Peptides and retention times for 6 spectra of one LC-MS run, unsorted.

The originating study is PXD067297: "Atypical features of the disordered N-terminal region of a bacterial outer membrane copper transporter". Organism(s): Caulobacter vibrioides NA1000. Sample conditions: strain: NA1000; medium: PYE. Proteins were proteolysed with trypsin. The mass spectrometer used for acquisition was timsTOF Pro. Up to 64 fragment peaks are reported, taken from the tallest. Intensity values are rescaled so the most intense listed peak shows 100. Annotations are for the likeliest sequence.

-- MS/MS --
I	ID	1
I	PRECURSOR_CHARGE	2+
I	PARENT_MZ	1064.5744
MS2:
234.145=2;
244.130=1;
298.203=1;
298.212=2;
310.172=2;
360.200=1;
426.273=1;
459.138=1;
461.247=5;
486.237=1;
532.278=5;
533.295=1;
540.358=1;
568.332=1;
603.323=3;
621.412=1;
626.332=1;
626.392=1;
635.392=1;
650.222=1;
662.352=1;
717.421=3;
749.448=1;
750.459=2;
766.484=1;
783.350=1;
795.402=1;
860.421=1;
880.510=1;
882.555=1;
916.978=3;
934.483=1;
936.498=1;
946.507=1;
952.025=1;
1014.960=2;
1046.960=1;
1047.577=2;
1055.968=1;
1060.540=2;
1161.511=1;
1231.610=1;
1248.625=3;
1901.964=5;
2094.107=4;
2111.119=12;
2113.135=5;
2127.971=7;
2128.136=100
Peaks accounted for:
360.200  y3+ +QGR
461.247  y4+ +T
532.278  y5+ +A
603.323  y6+ +A
946.507  y9+ +TEL
1060.540  y10+ +N
1248.625  y12+ +ST
795.402  y15++ +NLN
1901.964  y18+ +ALQ
298.212  b3+ +LLA
766.484  b7+
880.510  b8+ +N
1231.610  y12-NH3+
635.392  b6-H2O+
749.448  b7-NH3+
2128.136  prec+
Candidate sequences:
  LLALQNLNSTNTELAATQGR (very strong, 98%)
Recorded at 40.8 min

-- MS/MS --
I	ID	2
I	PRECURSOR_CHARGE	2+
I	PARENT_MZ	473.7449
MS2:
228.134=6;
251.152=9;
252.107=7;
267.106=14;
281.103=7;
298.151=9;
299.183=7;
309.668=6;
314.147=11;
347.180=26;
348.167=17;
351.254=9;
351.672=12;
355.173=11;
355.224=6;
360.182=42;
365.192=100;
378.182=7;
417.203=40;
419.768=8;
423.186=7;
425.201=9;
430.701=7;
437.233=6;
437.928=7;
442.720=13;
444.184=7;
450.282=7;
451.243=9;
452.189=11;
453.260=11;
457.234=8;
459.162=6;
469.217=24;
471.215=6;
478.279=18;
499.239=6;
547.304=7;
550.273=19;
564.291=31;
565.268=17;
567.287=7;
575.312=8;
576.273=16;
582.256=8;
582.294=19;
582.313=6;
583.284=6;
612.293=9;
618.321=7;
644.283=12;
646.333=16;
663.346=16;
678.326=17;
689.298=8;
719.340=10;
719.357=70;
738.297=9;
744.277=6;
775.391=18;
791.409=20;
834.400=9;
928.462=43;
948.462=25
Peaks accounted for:
355.173  y3+ +AQH
469.217  y4+ +N
582.294  y5+ +I
719.357  y6+ +H
360.182  y6++
417.203  y7++ +N
228.134  b2+ +LN
365.192  b3+ +H
478.279  b4+ +I
663.346  b6+ +NA
791.409  b7+ +Q
267.106  y2-NH3+
452.189  y4-NH3+
565.268  y5-NH3+
351.672  y6-NH3++
347.180  b3-H2O+
348.167  b3-NH3+
646.333  b6-NH3+
450.282  a4+
252.107  int NH
314.147  int NAQ
Candidate sequences:
  LNHINAQH (very strong, 99%)
Recorded at 9.4 min

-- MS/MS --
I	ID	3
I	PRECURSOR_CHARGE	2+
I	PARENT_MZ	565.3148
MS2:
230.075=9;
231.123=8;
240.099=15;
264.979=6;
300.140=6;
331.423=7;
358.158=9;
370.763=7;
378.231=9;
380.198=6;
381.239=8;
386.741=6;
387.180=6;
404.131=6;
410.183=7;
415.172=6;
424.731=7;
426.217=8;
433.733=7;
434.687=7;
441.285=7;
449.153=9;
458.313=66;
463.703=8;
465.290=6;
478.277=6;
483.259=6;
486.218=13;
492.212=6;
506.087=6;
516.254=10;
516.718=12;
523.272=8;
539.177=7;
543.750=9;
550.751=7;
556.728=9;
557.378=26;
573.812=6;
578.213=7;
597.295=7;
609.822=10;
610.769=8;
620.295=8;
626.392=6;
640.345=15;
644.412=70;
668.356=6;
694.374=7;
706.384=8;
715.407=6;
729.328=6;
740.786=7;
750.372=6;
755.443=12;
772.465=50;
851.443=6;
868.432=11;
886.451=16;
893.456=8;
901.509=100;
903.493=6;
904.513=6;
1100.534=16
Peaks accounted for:
458.313  y4+
557.378  y5+ +V
644.412  y6+ +S
772.465  y7+ +Q
386.741  y7++
901.509  y8+ +E
358.158  b3+ +DIE
486.218  b4+ +Q
729.328  b7+ +SVG
441.285  y4-NH3+
626.392  y6-H2O+
755.443  y7-NH3+
378.231  y7-NH3++
Candidate sequences:
  DIEQSVGLLR (very strong, 99%)
Recorded at 37.4 min

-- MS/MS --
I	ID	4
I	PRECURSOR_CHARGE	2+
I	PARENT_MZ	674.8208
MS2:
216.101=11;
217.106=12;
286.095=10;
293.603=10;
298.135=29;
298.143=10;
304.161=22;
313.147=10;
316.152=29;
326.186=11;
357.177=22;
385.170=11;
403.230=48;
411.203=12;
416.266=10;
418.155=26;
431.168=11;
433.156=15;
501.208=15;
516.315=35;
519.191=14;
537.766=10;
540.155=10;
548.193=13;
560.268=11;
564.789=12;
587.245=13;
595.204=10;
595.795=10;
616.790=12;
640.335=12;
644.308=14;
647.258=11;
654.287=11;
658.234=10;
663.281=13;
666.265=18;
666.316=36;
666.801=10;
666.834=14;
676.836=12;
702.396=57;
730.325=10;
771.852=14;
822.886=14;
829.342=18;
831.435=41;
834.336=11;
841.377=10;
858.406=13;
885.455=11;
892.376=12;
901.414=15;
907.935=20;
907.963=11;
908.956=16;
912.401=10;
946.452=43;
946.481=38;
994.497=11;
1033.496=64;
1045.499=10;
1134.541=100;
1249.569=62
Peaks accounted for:
304.161  y2+ +ER
403.230  y3+ +V
516.315  y4+ +I
702.396  y5+ +W
831.435  y6+ +E
946.452  y7+ +D
1033.496  y8+ +S
1134.541  y9+ +T
1249.569  y10+ +D
316.152  b3+ +VDT
647.258  b6+ +SDE
1045.499  b9+ +WIV
298.143  b3-H2O+
385.170  b4-H2O+
666.316  prec-NH3++
433.156  int TSDE
Candidate sequences:
  VDTSDEWIVER (very strong, 99%)
Recorded at 33.0 min

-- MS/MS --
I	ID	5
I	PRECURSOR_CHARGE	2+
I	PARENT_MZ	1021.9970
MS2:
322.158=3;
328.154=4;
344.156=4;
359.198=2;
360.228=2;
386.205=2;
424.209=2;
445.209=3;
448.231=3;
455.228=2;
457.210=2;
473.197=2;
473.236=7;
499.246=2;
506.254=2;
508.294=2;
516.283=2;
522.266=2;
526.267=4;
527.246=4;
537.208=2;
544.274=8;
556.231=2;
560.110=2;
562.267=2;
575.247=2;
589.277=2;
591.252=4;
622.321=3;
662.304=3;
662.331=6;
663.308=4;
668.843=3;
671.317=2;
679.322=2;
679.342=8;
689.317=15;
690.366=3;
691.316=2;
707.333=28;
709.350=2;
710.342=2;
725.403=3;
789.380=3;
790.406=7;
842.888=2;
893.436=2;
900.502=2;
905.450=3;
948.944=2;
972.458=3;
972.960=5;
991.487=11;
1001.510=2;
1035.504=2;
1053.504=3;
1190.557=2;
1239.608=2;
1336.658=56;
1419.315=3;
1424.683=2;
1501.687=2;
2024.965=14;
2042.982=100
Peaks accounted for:
360.228  y3+ +NVK
622.321  y5+ +N(+0.98)F
790.406  y7+ +PA
991.487  y9+ +SN
1239.608  y11+ +TF
1336.658  y12+ +P
668.843  y12++
842.888  y15++ +NAY
893.436  y16++ +T
972.458  y18++ +TG
359.198  b4+
473.236  b5+ +N
544.274  b6+ +A
707.333  b7+ +Y
905.450  b9+ +PT
455.228  b5-H2O+
526.267  b6-H2O+
527.246  b6-NH3+
689.317  b7-H2O+
516.283  a6+
679.342  a7+
2042.982  prec+
344.156  int GTNA
972.960  y18++ isotope
Candidate sequences:
  VTGTNAYPTFSNPAN(+0.98)FNVK (strong, 85%)
  VTGTNAYPTFSNPANFN(+0.98)VK (very weak, 10%)
The site of the modification is ambiguous.
Recorded at 38.3 min

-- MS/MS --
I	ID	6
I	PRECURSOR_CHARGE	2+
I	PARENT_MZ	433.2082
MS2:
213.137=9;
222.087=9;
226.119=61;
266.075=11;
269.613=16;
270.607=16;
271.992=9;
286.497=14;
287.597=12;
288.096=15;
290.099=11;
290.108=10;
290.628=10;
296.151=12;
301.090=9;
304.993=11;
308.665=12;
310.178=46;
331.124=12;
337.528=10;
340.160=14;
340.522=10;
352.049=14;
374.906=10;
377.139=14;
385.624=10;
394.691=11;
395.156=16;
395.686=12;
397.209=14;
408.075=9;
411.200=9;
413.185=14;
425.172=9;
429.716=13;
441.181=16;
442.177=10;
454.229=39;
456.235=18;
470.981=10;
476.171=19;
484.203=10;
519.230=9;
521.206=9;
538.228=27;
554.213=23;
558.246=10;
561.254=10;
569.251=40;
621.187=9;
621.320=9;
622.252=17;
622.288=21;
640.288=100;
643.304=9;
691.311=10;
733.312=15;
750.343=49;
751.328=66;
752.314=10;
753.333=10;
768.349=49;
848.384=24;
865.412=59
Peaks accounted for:
310.178  y2+ +YK
397.209  y3+ +S
454.229  y4+ +G
569.251  y5+ +D
640.288  y6+ +A
768.349  y7+ +Q
226.119  b2+ +PQ
622.288  y6-H2O+
750.343  y7-H2O+
751.328  y7-NH3+
395.156  b4-NH3+
538.228  b6-H2O+
331.124  int ADGS
Candidate sequences:
  PQADGSYK (very strong, 99%)
Recorded at 13.3 min